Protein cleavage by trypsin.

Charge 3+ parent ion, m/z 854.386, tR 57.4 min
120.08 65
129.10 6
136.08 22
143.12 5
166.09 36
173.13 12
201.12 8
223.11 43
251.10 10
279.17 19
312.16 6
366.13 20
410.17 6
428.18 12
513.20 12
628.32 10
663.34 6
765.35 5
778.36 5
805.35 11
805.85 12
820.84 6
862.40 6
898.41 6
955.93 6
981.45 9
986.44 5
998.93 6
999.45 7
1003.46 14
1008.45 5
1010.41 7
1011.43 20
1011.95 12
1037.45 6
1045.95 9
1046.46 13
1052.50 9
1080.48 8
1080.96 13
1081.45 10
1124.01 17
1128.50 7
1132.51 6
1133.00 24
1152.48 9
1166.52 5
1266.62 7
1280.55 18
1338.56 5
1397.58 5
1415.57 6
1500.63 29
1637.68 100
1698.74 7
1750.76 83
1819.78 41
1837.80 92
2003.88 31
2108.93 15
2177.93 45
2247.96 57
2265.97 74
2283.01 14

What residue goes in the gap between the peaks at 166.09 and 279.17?
That is a gap of 113.08, so it matches leucine or isoleucine (L/I) (residue mass 113.08).

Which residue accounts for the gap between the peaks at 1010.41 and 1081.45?
For a gap of 71.04, the match is alanine (A), with residue mass 71.04.

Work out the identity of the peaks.
imm. F (120.08); imm. Y (136.08); y1 (166.09); internal IS-CO (173.13); internal IS (201.12); a2 (223.11); b2 (251.10); y2 (279.17); b3 (366.13); b4 (513.20); b8 (1010.41); b18(2+) (1011.43); b19-H2O(2+) (1045.95); b19-NH3(2+) (1046.46); b9 (1081.45); b21-H2O(2+) (1133.00); b10 (1152.48); b11 (1280.55); b13 (1500.63); b14 (1637.68); b15 (1750.76); b16-H2O (1819.78); b16 (1837.80); b18-H2O (2003.88); b19 (2108.93); b20-H2O (2177.93); b21-NH3 (2265.97); b21 (2283.01)

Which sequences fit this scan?
SYDFISHC(cam)AAQGYHISPSSSSLF
How sure: high